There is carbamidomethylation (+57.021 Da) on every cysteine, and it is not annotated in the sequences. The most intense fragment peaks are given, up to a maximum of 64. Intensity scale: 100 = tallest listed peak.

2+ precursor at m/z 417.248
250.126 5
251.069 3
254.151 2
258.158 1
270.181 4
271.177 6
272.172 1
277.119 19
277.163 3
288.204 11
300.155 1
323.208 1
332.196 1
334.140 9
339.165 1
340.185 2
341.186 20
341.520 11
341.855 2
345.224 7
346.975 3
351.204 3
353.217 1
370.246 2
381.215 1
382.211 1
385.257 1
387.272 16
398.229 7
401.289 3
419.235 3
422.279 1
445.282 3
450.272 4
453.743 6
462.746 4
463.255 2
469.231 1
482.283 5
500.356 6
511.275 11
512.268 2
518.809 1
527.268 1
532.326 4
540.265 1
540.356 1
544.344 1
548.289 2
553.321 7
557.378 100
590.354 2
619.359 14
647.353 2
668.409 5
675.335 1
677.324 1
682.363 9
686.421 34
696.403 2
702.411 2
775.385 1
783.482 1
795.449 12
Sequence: FEGIVIR [99%]
Elemental formula: C39H64N10O10 | Bonds covered: 5 of 6 | From protein: Large ribosomal subunit protein bL19 (rplS, Q1D6I1) | Location: 44-50 | Cleavage: one end was not made by the enzyme | Stretches of unproven order: I6-R7
Peak identities:
250.126 5 ?
251.069 3 ?
254.151 2 ?
258.158 1 ?
270.181 4 int. GIV
271.177 6 y2-NH3
272.172 1 ?
277.119 19 b2
277.163 3 ?
288.204 11 y2
300.155 1 int. EGI
323.208 1 ?
332.196 1 ?
334.140 9 b3
339.165 1 ?
340.185 2 ?
341.186 20 ?
341.520 11 ?
341.855 2 ?
345.224 7 ?
346.975 3 ?
351.204 3 ?
353.217 1 ?
370.246 2 y3-NH3
381.215 1 ?
382.211 1 ?
385.257 1 ?
387.272 16 y3
398.229 7 ?
401.289 3 ?
419.235 3 ?
422.279 1 ?
445.282 3 ?
450.272 4 ?
453.743 6 ?
462.746 4 ?
463.255 2 ?
469.231 1 ?
482.283 5 ?
500.356 6 y4
511.275 11 ?
512.268 2 ?
518.809 1 ?
527.268 1 ?
532.326 4 ?
540.265 1 ?
540.356 1 y5-NH3
544.344 1 ?
548.289 2 ?
553.321 7 ?
557.378 100 y5
590.354 2 ?
619.359 14 ?
647.353 2 ?
668.409 5 y6-H2O
675.335 1 ?
677.324 1 ?
682.363 9 ?
686.421 34 y6
696.403 2 ?
702.411 2 ?
775.385 1 ?
783.482 1 ?
795.449 12 ?

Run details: The sample material stems from Myxococcus xanthus DK 1622. Digestion was done with trypsin. Fragmentation was carried out by HCD, with Orbitrap Exploris 480 as the instrument.